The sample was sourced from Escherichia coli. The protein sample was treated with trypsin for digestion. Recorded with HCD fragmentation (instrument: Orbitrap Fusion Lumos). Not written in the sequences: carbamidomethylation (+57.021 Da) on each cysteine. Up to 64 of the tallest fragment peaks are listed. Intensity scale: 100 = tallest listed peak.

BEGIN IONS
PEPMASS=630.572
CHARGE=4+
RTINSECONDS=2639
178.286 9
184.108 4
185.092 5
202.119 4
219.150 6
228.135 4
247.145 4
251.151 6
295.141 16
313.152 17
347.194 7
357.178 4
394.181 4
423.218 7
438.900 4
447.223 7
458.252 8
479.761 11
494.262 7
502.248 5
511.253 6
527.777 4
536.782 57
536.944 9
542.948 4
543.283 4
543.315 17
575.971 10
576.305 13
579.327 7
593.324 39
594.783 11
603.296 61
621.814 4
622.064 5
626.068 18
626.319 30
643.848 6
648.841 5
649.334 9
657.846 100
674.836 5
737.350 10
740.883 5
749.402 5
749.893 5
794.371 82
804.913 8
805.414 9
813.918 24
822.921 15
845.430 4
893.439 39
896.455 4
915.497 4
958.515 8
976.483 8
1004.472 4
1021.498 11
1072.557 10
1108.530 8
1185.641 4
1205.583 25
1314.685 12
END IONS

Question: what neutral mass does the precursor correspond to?
2518.259 Da. Working: subtract the proton mass 1.00728 from the m/z, then multiply by 4.

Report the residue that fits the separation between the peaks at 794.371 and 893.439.
Peak-to-peak difference 99.068; matches valine (V), residue mass 99.068.

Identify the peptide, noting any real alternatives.
LHGAHTVELNLEPSQVGNEFAEK [99%]

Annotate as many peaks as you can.
185.092 internal PS
228.135 internal LN
251.151 b2+
295.141 internal PSQ-H2O
313.152 internal PSQ
347.194 y3+
357.178 internal ELN
423.218 b8++
438.900 b12+++
447.223 y8++
479.761 b9++
494.262 y4+
502.248 y9-H2O++
511.253 y9++
527.777 b10-H2O++
536.782 b10++
542.948 b15+++
543.283 b15+++ 13C
575.971 b16+++
576.305 b16+++ 13C
593.324 b11++
594.783 y11-NH3++
603.296 y11++
626.068 prec-H2O++++
626.319 prec-NH3++++
648.841 b12-H2O++
649.334 b12-NH3++
657.846 b12++
737.350 y6+
740.883 b14-H2O++
749.893 b14++
794.371 y7+
804.913 b15-H2O++
805.414 b15-H2O++ 13C
813.918 b15++
845.430 b8+
893.439 y8+
958.515 b9+
1004.472 y9-NH3+
1021.498 y9+
1072.557 b10+
1108.530 y10+
1185.641 b11+
1205.583 y11+
1314.685 b12+

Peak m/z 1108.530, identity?
The peak at m/z 1108.530 comes from y10+, that is, the last 10 residues (SQVGNEFAEK), charge 1+.

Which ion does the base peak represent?
The ion b12++ gives the peak at m/z 657.846; it corresponds to the first 12 residues (LHGAHTVELNLE), charge 2+.

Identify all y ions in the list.
y3, y4, y6, y7, y8, y9, y10 and y11.